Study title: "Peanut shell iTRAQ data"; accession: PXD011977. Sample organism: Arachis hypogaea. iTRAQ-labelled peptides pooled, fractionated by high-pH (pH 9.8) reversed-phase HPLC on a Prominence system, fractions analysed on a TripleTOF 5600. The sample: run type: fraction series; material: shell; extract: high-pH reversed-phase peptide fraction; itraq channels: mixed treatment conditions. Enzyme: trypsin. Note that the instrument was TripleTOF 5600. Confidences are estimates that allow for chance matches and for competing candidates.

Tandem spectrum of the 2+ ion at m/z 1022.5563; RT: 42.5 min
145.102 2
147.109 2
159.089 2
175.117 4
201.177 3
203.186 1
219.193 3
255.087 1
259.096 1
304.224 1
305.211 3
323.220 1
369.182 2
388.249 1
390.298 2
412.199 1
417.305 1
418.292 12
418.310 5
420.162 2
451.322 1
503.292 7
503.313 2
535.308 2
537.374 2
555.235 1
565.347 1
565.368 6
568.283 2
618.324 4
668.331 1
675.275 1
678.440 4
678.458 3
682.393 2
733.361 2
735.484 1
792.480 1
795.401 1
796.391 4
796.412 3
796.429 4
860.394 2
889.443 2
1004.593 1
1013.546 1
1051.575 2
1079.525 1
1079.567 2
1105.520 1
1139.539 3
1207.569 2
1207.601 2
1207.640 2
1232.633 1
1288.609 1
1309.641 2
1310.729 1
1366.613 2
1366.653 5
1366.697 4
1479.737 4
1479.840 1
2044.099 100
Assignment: (itraq8)-LFIGGLSYGVDDQSLR, 0.99
Modifications: an iTRAQ 8-plex tag on the N-terminus | Chemical formula: C85[13C]7H146N23[15N]O28 | Monoisotopic mass: 2043.0944 Da | Intensity explained: 65%
Annotated peaks:
175.117	y1
390.298	a1
418.292	b1
503.292	y4
537.374	a2
565.368	b2
618.324	y5
678.458	b3
733.361	y6
735.484	b4
792.480	b5
889.443	y8
1013.546	prec-H2O^2+
1139.539	y10
1309.641	y12
1366.653	y13
1479.737	y14
2044.099	prec